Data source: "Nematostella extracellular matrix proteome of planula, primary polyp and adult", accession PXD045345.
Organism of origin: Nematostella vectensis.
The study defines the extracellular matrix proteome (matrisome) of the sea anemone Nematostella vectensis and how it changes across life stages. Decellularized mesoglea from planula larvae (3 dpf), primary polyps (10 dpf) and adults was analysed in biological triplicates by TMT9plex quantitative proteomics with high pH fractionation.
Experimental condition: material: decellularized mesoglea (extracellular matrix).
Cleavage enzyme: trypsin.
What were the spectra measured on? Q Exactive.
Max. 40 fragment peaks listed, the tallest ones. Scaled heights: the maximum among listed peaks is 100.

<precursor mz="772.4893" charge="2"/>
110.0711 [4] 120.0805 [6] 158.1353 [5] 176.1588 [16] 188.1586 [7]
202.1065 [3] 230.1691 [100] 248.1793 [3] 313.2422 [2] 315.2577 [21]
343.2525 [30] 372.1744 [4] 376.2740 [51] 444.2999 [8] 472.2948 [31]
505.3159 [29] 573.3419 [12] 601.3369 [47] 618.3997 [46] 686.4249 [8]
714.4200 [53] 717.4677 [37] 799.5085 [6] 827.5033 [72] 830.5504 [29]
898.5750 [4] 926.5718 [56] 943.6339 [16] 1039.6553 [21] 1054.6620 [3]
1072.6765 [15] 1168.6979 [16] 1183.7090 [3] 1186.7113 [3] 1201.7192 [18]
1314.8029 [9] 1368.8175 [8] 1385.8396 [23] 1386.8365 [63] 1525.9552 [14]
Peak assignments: 230.1691 -> cleaved tag, 315.2577 -> a1, 343.2525 -> b1, 372.1744 -> int EEL, 376.2740 -> y1, 444.2999 -> a2, 472.2948 -> b2, 505.3159 -> y2, 573.3419 -> a3, 601.3369 -> b3, 618.3997 -> y3, 686.4249 -> a4, 714.4200 -> b4, 717.4677 -> y4, 799.5085 -> a5, 827.5033 -> b5, 830.5504 -> y5, 898.5750 -> a6, 926.5718 -> b6, 943.6339 -> y6, 1039.6553 -> b7, 1054.6620 -> y7-H2O, 1072.6765 -> y7, 1168.6979 -> b8, 1183.7090 -> y8-H2O, 1201.7192 -> y8
Proposed sequence: (tmt)-LEELLVLEK(tmt)
Certainty: 99%
Error: +0.1 ppm
Share of listed intensity explained: 82%
Bonds covered: 8 of 8
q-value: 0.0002
Species: Nematostella vectensis
Observed mass: 1542.964 Da
Order not fixed by the main ion series: none